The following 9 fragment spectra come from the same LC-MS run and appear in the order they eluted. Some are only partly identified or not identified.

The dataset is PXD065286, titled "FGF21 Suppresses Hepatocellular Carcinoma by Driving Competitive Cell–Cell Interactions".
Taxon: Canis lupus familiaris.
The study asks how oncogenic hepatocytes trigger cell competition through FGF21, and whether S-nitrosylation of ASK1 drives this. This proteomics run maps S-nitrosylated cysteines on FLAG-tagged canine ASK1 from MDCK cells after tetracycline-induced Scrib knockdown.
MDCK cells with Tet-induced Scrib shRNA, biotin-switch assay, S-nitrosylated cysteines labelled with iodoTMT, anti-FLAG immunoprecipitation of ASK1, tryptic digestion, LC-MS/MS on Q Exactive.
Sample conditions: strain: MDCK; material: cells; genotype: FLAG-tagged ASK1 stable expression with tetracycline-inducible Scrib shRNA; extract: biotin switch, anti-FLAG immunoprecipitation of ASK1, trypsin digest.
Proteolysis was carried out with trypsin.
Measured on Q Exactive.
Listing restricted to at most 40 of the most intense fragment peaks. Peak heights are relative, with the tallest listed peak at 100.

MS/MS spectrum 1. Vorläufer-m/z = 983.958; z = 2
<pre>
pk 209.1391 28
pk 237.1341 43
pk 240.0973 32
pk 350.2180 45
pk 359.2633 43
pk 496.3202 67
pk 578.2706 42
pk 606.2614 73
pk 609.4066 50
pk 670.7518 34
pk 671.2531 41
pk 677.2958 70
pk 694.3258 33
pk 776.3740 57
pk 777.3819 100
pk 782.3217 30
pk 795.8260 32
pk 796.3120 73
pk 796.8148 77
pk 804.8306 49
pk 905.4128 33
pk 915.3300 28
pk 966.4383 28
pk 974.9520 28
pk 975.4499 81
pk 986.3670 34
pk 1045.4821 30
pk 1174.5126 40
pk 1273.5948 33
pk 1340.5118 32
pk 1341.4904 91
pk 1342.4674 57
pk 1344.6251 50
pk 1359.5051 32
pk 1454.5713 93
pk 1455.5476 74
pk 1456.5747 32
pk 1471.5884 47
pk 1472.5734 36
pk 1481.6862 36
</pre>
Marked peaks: {"y3 +VLK": 359.2633, "y4 +H": 496.3202, "y5 +I": 609.4066, "y9": 1045.4821, "y10 +E": 1174.5126, "y11 +V": 1273.5948, "y12 +A": 1344.6251, "y13 +H": 1481.6862, "b6": 694.3258, "b13": 1471.5884, "b14++ +H": 804.8306, "b2-NH3": 240.0973, "b5-NH3": 606.2614, "b6-NH3": 677.2958, "b7-NH3": 776.3740, "b8-NH3": 905.4128, "b12-H2O": 1340.5118, "b12-NH3": 1341.4904, "b12-H2O++": 670.7518, "b12-NH3++": 671.2531, "b13-NH3": 1454.5713, "b14-H2O++": 795.8260, "b14-NH3++": 796.3120, "parent-H2O++": 974.9520, "parent-NH3++": 975.4499, "int. HV-CO": 209.1391, "int. HV": 237.1341, "int. IHV": 350.2180, "b14-NH3++ isotope": 796.8148}
Candidates:
1. QQTQHAVEGDC[+45.9877]DIHVLK, 0.90

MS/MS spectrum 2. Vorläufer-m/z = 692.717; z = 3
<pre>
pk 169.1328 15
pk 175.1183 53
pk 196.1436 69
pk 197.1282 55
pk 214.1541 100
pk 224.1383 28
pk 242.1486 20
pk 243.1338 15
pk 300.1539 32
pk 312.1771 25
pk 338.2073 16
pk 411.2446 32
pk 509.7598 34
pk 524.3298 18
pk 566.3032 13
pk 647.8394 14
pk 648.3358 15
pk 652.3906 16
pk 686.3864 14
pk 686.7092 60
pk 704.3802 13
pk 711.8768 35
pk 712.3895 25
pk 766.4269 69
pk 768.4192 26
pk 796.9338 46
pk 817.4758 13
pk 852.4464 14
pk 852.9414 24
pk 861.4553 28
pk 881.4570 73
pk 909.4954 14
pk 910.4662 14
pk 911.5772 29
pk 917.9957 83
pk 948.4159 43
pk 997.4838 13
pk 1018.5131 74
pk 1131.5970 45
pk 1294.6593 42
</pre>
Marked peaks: {"y1 +R": 175.1183, "y2 +H": 312.1771, "y3 +V": 411.2446, "y4 +I": 524.3298, "y5 +Q": 652.3906, "y6 +N": 766.4269, "y7 +D": 881.4570, "y8 +H": 1018.5131, "y8++": 509.7598, "y9 +L": 1131.5970, "y9++": 566.3032, "y10 +Y": 1294.6593, "y10++": 647.8394, "y11++ +K": 711.8768, "y12++ +L": 768.4192, "y13++ +G": 796.9338, "y14++ +E": 861.4553, "y15++ +L": 917.9957, "b2 +QI": 242.1486, "y14-H2O++": 852.4464, "y14-NH3++": 852.9414, "b2-H2O": 224.1383, "b3-NH3": 338.2073, "a2": 214.1541, "parent-H2O+++": 686.7092, "int. LE": 243.1338, "int. LEG": 300.1539, "y10++ isotope": 648.3358}
Candidates:
1. QILEGLKYLHDNQIVHR, 0.99
Theoretical neutral mass: 2075.1276 Da | Matched intensity: 77% | Order taken from the database: Q1-I2

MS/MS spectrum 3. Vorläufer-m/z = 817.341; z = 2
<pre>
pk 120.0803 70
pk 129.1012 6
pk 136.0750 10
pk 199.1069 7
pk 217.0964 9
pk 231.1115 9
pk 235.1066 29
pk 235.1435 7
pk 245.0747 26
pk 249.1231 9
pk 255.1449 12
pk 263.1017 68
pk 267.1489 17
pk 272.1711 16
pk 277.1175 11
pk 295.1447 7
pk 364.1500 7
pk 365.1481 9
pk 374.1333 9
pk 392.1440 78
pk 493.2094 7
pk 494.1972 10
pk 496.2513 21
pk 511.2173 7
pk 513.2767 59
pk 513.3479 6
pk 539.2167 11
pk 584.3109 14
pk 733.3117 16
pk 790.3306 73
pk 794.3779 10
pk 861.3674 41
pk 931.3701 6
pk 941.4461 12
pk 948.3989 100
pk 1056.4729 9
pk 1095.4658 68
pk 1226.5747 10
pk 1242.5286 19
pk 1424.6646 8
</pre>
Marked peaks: {"y2 +PR": 272.1711, "y5 +PGS": 513.2767, "y6 +A": 584.3109, "y7 +C[+45.9877]": 733.3117, "y8 +G": 790.3306, "y9 +A": 861.3674, "y10 +S": 948.3989, "y11 +F": 1095.4658, "y12 +F": 1242.5286, "b2 +FD": 263.1017, "b3 +E": 392.1440, "b4 +F": 539.2167, "y2-NH3": 255.1449, "y5-NH3": 496.2513, "y10-NH3": 931.3701, "b3-H2O": 374.1333, "a2": 235.1066, "a3": 364.1500, "a4": 511.2173, "int. DE": 245.0747, "int. EF-CO": 249.1231, "int. FF-CO": 267.1489, "int. EF": 277.1175, "int. FF": 295.1447, "imm. F": 120.0803}
Candidates:
1. FDEFFSAGC[+45.9877]APGSPR, 0.90

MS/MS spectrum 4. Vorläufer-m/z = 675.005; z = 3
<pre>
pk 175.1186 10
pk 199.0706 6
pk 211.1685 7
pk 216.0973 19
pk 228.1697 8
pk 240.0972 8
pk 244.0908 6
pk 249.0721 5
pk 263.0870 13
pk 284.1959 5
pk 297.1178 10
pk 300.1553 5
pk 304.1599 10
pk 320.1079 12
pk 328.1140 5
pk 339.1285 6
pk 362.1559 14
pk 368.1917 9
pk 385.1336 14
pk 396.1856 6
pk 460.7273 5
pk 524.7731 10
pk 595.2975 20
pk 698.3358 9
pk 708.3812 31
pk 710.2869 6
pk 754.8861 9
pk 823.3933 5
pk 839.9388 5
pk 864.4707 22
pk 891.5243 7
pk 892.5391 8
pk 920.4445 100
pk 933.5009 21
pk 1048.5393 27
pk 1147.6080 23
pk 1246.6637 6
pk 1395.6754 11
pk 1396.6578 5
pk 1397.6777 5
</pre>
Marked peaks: {"y1 +R": 175.1186, "y2 +E": 304.1599, "y6": 823.3933, "y7 +P": 920.4445, "y7++": 460.7273, "y8 +K": 1048.5393, "y8++": 524.7731, "y9 +V": 1147.6080, "y10 +V": 1246.6637, "y11 +C[+45.9877]": 1395.6754, "y11++": 698.3358, "y12++ +L": 754.8861, "y14++ +GI": 839.9388, "b2 +TN": 216.0973, "b2-NH3": 199.0706, "b3-NH3": 328.1140, "b4-NH3": 385.1336, "int. VK": 228.1697, "int. NE": 244.0908, "int. C[+45.9877]V": 249.0721, "int. LC[+45.9877]": 263.0870, "int. GIL": 284.1959, "int. EGI": 300.1553, "int. LC[+45.9877]V": 362.1559}
Candidates:
1. TNEGILC[+45.9877]VVKPLNYEER, 0.90

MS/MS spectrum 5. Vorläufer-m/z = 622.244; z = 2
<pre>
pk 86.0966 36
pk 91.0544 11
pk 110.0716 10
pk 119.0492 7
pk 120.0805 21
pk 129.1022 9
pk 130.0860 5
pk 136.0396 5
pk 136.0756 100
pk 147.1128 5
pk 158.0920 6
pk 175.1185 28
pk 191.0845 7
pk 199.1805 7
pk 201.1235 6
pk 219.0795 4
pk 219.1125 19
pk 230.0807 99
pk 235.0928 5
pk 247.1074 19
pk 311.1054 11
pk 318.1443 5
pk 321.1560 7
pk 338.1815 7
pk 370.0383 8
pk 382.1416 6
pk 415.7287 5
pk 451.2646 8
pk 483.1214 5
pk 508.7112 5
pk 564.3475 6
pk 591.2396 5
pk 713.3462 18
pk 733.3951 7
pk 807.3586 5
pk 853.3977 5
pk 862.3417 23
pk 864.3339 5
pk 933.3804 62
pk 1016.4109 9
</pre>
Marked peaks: {"y1 +R": 175.1185, "y2 +Y": 338.1815, "y3 +L": 451.2646, "y4 +L": 564.3475, "y5 +C[+45.9877]": 713.3462, "y6 +C[+45.9877]": 862.3417, "y7 +A": 933.3804, "b2 +YM[+15.9949]": 311.1054, "b3 +A": 382.1416, "y1-NH3": 158.0920, "y2-NH3": 321.1560, "y8-CH4SO": 1016.4109, "b2-CH4SO": 247.1074, "b3-CH4SO": 318.1443, "int. M[+15.9949]A-CO": 191.0845, "int. M[+15.9949]A": 219.0795, "int. AC[+45.9877]C[+45.9877]": 370.0383, "int. AC[+45.9877]C[+45.9877]L": 483.1214, "imm. L/I": 86.0966, "imm. Y": 136.0756}
Candidates:
1. YM[+15.9949]AC[+45.9877]C[+45.9877]LLYR, 0.90

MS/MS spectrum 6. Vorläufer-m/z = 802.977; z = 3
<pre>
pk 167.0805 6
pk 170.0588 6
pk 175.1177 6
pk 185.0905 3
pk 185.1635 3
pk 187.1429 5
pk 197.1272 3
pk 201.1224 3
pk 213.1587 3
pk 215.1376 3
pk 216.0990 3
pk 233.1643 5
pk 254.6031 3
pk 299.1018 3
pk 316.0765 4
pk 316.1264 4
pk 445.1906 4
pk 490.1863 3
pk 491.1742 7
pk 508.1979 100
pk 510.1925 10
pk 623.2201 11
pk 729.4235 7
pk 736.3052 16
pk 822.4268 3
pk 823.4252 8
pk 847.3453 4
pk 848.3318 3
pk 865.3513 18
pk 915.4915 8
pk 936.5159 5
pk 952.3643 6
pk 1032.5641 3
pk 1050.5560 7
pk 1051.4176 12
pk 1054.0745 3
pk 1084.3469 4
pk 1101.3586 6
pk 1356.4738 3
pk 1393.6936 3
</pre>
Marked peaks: {"y1 +R": 175.1177, "y4 +PSC[+45.9877]": 508.1979, "y4++": 254.6031, "y5 +D": 623.2201, "y6 +I": 736.3052, "y7 +E": 865.3513, "y8 +W": 1051.4176, "b8": 952.3643, "b9 +C[+45.9877]": 1101.3586, "b12 +PSA": 1356.4738, "y4-H2O": 490.1863, "y4-NH3": 491.1742, "y7-H2O": 847.3453, "y7-NH3": 848.3318, "b9-NH3": 1084.3469, "a2": 233.1643, "int. PS-H2O": 167.0805, "int. PS": 185.0905, "int. WE": 316.1264}
Candidates:
1. LFENM[+15.9949]EGDC[+45.9877]PSAWEIDPSC[+45.9877]R, 0.90

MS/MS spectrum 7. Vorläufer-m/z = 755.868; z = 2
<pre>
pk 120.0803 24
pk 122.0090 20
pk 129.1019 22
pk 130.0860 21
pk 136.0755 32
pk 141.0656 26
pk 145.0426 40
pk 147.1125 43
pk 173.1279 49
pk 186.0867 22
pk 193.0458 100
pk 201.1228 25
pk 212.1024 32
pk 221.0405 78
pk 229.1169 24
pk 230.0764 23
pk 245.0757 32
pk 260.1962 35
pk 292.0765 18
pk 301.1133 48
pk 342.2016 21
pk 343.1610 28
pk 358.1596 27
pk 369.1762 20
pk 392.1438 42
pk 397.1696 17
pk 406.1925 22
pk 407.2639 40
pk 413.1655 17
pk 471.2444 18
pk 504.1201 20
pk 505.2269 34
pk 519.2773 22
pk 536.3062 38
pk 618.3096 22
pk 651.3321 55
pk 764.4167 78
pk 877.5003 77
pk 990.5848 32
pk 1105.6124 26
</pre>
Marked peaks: {"y1 +K": 147.1125, "y2 +L": 260.1962, "y3 +F": 407.2639, "y4 +E": 536.3062, "y5 +D": 651.3321, "y6 +I": 764.4167, "y7 +L": 877.5003, "y8 +L": 990.5848, "y9 +D": 1105.6124, "b2 +AC[+45.9877]": 221.0405, "b3 +A": 292.0765, "y1-H2O": 129.1019, "y1-NH3": 130.0860, "y4-NH3": 519.2773, "b5-NH3": 504.1201, "a2": 193.0458, "int. AN": 186.0867, "int. DL-CO": 201.1228, "int. DL": 229.1169, "int. ND": 230.0764, "int. DE": 245.0757, "int. AND": 301.1133, "int. DLL": 342.2016, "int. NDL": 343.1610, "int. IDE": 358.1596, "int. DEF": 392.1438, "int. LIDE": 471.2444, "int. IDEF": 505.2269, "imm. F": 120.0803}
Candidates:
1. AC[+45.9877]ANDLLIDEFLK, 0.90

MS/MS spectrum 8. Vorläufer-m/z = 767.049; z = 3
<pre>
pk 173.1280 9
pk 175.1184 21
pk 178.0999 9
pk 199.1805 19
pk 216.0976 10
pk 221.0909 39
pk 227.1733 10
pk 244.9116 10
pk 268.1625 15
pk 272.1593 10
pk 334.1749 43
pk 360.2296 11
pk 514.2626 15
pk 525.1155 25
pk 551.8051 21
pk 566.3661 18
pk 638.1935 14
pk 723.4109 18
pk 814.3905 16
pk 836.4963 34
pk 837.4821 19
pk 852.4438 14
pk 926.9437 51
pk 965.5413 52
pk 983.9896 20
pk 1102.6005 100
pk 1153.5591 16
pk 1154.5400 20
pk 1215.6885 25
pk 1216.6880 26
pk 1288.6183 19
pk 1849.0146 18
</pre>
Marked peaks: {"y1 +R": 175.1184, "y3 +GK": 360.2296, "y6 +YTV": 723.4109, "y7 +I": 836.4963, "y8 +E": 965.5413, "y9 +H": 1102.6005, "y9++": 551.8051, "y10 +I": 1215.6885, "y14++": 852.4438, "y15++ +C[+45.9877]": 926.9437, "b2 +YG": 221.0909, "b3 +I": 334.1749, "int. II-CO": 199.1805, "int. II": 227.1733, "int. C[+45.9877]MED": 525.1155, "y10 isotope": 1216.6880}
Candidates:
1. YGIIC[+45.9877]MEDLIHEIYTVGKR, 0.90

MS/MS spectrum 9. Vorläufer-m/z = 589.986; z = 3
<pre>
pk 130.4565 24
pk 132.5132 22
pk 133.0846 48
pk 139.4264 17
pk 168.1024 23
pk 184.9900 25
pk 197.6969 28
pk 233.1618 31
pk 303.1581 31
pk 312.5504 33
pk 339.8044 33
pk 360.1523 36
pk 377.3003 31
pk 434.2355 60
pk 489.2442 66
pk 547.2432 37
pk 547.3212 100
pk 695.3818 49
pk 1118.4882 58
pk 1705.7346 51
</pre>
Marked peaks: {"y4": 434.2355, "y5 +I": 547.3212, "b4": 489.2442, "int. PFD": 360.1523}
Candidates:
1. NLNFIPFDIFITASR, 0.60